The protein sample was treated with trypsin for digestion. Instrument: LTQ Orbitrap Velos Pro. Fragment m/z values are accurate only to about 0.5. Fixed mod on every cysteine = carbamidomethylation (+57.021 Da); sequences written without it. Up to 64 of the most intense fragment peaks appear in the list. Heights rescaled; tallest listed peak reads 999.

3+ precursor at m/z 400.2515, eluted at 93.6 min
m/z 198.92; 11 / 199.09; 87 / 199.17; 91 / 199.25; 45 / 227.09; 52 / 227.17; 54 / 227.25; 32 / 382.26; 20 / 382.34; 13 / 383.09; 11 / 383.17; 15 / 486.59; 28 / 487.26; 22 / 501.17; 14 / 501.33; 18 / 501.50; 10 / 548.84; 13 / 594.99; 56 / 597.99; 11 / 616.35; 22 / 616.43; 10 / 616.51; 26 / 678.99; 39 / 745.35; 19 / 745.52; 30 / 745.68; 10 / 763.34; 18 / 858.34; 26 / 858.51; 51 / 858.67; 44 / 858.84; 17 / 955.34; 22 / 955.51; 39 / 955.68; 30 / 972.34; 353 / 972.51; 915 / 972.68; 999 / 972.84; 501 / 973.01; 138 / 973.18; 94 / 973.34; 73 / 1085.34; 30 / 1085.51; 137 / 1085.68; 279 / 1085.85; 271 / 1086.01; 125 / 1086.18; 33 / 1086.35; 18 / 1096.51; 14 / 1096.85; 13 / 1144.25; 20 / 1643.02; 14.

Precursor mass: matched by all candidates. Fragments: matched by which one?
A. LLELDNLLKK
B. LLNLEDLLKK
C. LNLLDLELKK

B, peptide LLNLEDLLKK.

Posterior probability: 0.99
What each peak is:
199.17,a2
227.17,b2
487.26,y8++
616.51,y5
745.52,y6
858.51,y7
955.51,y8-NH3
972.68,y8
1085.68,y9